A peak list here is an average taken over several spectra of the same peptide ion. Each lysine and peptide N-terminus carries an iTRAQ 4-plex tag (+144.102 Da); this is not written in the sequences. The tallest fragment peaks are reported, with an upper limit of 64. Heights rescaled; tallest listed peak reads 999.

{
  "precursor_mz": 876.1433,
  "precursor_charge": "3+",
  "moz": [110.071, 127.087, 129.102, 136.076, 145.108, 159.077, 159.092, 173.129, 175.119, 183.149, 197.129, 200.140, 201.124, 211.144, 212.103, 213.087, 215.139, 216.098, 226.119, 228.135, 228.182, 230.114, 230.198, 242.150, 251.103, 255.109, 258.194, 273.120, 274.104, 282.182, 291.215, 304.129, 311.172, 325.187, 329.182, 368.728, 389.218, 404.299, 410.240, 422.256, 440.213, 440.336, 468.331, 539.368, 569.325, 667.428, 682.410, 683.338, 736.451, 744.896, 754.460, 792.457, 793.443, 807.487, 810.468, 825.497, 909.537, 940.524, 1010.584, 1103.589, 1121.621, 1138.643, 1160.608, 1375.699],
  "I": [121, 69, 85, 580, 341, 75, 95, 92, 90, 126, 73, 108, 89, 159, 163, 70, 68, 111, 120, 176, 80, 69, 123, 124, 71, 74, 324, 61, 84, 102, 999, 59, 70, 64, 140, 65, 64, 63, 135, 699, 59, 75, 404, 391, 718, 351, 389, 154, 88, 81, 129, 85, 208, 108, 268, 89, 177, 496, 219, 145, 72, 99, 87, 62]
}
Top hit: LPLAQSADYGTNLQTVQLFMK
Certainty: 0.99
Intensity explained: 86%
Cleavages seen: 18 of 20
Order not shown by the fragments: P2-L3, T11-N12
Identified fragments: Imm-Y at 136.076; tag ion at 145.108; int. SA at 159.077; int. TV-CO at 173.129; int. PL-CO at 183.149; int. NL-CO at 200.140; int. TV at 201.124; int. PL at 211.144; int. QT-H2O at 212.103; int. QS at 216.098; int. NL at 228.135; int. QT at 230.114; a1 at 230.198; int. LQ at 242.150; int. GTN-H2O at 255.109; b1 at 258.194; int. GTN at 273.120; int. SAD at 274.104; int. PLA at 282.182; y1 at 291.215; int. TNL-H2O at 311.172; int. TNL at 329.182; int. QLF at 389.218; int. PLAQ at 410.240; y2 at 422.256; a3 at 440.336; b3 at 468.331; b4 at 539.368; y3 at 569.325; b5 at 667.428; y4 at 682.410; b6-H2O at 736.451; b6 at 754.460; y5-NH3 at 793.443; b7-H2O at 807.487; y5 at 810.468; b7 at 825.497; y6 at 909.537; b8 at 940.524; y7 at 1010.584; b9 at 1103.589; y8-NH3 at 1121.621; y8 at 1138.643; b10 at 1160.608; b12 at 1375.699

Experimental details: The sample analysed here came from Plasmodium falciparum. The fragments were produced by HCD.